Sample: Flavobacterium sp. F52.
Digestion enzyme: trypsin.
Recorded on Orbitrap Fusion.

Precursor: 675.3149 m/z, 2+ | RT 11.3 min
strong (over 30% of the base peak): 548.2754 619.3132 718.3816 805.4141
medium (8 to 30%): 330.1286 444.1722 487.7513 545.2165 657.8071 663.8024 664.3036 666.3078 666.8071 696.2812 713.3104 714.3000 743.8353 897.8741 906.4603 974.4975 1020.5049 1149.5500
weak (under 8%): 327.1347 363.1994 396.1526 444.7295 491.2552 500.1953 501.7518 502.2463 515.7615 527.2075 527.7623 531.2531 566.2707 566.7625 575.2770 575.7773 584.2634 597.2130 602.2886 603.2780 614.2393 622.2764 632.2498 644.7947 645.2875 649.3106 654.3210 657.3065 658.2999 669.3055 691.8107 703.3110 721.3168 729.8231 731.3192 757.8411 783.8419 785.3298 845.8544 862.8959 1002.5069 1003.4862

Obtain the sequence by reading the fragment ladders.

Precursor m/z 675.3149 at 2+ works out to 1348.615 Da neutral mass.

y series, read from the C-terminus, starting from water plus a proton (19.018):
y 363.1994: +344.1816 = residues not identified by this step
y 491.2552: +128.0558 = Q
y 548.2754: +57.0202 = G
y 619.3132: +71.0378 = A
y 718.3816: +99.0684 = V
y 805.4141: +87.0325 = S
y 906.4603: +101.0462 = T
y 1020.5049: +114.0446 = N
y 1149.5500: +129.0451 = E
Subtract the last y ion from the whole peptide (MH+): 200.07 = tentatively A + E, order unknown

b series, N-terminal end first, starting from the mass of a proton (1.007):
b 330.1286: +329.1213 = residues not identified by this step
b 444.1722: +114.0436 = N
b 545.2165: +101.0443 = T
b 632.2498: +87.0333 = S
b 731.3192: +99.0694 = V

Partial sequence: [200.07]ENTSVAGQ[344.1816].

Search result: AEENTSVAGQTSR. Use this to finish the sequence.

200.07 = AE (calculated 200.080)
344.1816 = TSR (calculated 344.181)
The whole peptide comes to 1348.622 Da, against 1348.615 measured.

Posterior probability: 99%
Assigned peaks: 330.1286 is b3, 363.1994 is y3, 444.1722 is b4, 444.7295 is y9-H2O 2+, 491.2552 is y4, 501.7518 is y10-H2O 2+, 502.2463 is y10-NH3 2+, 527.2075 is b5-H2O, 531.2531 is y5-NH3, 545.2165 is b5, 548.2754 is y5, 566.2707 is y11-H2O 2+, 566.7625 is y11-NH3 2+, 575.2770 is y11 2+, 602.2886 is y6-NH3, 614.2393 is b6-H2O, 619.3132 is y6, 632.2498 is b6, 666.3078 is precursor-H2O 2+, 666.8071 is precursor-NH3 2+, 713.3104 is b7-H2O, 718.3816 is y7, 731.3192 is b7, 785.3298 is b8-NH3, 805.4141 is y8, 906.4603 is y9, 1003.4862 is y10-NH3, 1020.5049 is y10, 1149.5500 is y11